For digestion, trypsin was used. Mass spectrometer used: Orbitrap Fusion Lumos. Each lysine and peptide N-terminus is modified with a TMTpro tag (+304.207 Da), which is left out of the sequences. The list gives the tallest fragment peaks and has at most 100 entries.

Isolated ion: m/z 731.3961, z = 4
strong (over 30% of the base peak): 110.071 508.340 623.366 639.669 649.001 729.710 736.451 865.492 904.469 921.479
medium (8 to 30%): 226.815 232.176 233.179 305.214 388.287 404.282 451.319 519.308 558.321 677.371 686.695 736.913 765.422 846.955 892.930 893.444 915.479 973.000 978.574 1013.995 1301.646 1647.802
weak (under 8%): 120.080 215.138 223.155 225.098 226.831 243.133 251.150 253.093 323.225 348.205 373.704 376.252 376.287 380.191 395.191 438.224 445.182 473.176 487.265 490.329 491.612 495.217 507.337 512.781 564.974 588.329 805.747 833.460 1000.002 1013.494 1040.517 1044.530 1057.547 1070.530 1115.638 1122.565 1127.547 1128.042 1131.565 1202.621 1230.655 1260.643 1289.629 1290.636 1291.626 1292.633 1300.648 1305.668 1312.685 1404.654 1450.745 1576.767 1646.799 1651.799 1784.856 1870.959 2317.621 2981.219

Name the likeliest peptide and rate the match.
#1 VDSASEFKGYDHLELN(+0.98)GK (prob. 99%)

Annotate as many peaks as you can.
451.319: y1 +K | 508.340: y2 +G | 623.366: y3 +N(+0.98) | 736.451: y4 +L | 865.492: y5 +E | 978.574: y6 +L | 1115.638: y7 +H | 558.321: y7^2+ | 1230.655: y8 +D | 1450.745: y10 +GY | 1202.621: y16^2+ | 404.282: b1 +V | 519.308: b2 +D | 677.371: b4 +SA | 893.444: b6 +SE | 1040.517: b7 +F | 736.913: b8^2+ +K | 765.422: b9^2+ +G | 846.955: b10^2+ +Y | 904.469: b11^2+ +D | 973.000: b12^2+ +H | 649.001: b12^3+ | 686.695: b13^3+ +L | 729.710: b14^3+ +E | 805.747: b16^3+ +LN(+0.98) | 490.329: y2-H2O | 588.329: b3-H2O | 376.287: a1 | 215.138: internal-LE-CO | 223.155: internal-HL-CO | 225.098: internal-DH-CO | 243.133: internal-LE | 251.150: internal-HL | 253.093: internal-DH | 380.191: internal-HLE | 473.176: internal-GYDH | 495.217: internal-DHLE | 110.071: imm(H) | 120.080: imm(F) | 305.214: cleaved tag